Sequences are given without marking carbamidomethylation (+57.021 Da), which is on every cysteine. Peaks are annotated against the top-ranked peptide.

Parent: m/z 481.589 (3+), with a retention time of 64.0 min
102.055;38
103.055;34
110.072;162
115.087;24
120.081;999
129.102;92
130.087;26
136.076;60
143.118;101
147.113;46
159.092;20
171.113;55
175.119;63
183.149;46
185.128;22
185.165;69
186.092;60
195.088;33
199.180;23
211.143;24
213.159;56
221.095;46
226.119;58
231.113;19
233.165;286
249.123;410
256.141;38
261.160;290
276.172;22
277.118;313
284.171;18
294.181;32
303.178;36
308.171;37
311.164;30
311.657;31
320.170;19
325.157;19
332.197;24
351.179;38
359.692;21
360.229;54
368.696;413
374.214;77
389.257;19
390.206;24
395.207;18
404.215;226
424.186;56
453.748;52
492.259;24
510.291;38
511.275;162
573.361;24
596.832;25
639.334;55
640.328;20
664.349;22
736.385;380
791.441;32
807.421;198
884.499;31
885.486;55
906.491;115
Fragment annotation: 175.12 y1 +R, 303.18 y3 +GA, 374.21 y4 +A, 511.28 y5 +H, 256.14 y5^2, 639.33 y6 +Q, 320.17 y6^2, 736.39 y7 +P, 368.70 y7^2, 807.42 y8 +A, 404.22 y8^2, 906.49 y9 +V, 453.75 y9^2, 510.29 y10^2 +L, 277.12 b2 +FE, 424.19 b3 +F, 311.66 y6-NH3^2, 249.12 a2, 143.12 internal-VA-CO, 171.11 internal-VA, 185.17 internal-LV-CO, 213.16 internal-LV, 226.12 internal-PQ, 233.17 internal-FL-CO, 261.16 internal-FL, 360.23 internal-FLV, 102.06 immonium E, 110.07 immonium H, 120.08 immonium F
Assignment: FEFLVAPQHAGAR
Probability correct: 99%
Next best: n/a
Formula: C67H99N19O17
Calculated mass: 1441.7466 Da
Backbone bonds with an ion: 10 of 12
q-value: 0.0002
Measured neutral mass: 1441.745 Da

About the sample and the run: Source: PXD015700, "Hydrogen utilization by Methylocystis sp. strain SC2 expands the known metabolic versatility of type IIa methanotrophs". The biological material was derived from Methylocystis hydrogenophila. Conditions of this sample: strain: SC2; material: cells. The digest was prepared with trypsin. Which instrument? Q Exactive.